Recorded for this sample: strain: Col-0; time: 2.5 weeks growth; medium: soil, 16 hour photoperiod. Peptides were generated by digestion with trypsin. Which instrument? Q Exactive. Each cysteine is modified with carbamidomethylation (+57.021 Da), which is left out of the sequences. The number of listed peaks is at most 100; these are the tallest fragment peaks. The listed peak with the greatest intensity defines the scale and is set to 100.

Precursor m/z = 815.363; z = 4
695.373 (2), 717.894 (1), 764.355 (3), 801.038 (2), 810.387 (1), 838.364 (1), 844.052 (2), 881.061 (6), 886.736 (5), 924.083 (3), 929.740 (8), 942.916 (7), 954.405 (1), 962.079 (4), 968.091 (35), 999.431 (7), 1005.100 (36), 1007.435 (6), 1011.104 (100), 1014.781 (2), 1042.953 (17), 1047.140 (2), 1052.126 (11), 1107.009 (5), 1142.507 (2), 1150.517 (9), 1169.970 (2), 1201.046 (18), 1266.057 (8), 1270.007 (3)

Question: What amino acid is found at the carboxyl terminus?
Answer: The residue is lysine (K).

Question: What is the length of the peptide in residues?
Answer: 28 residues in total.

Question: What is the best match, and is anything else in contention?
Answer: NIEDEQETSKAENNETERESDDSNLSFK (prob. 99%)

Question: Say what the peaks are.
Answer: 695.373 y6, 764.355 y13++, 801.038 y21+++, 810.387 y7, 844.052 y22+++, 886.736 y23+++, 929.740 y24+++, 942.916 y16++, 968.091 y25+++, 1007.435 y17++, 1011.104 y26+++, 1042.953 y18++, 1107.009 y19++, 1150.517 y20++, 1201.046 y21++

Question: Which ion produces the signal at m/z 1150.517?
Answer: You are looking at y20++ at m/z 1150.517, which corresponds to the last 20 residues (SKAENNETERESDDSNLSFK), charge 2+.

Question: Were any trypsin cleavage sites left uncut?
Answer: Yes, 2; the enzyme did not cut after K10 and R18.

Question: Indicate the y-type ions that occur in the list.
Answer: y6, y7, y13, y16, y17, y18, y19, y20, y21, y22, y23, y24, y25 and y26.

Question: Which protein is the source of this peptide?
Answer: NAD(P)H-quinone oxidoreductase subunit S, chloroplastic (ndhS, Q9T0A4), residues 78 to 105.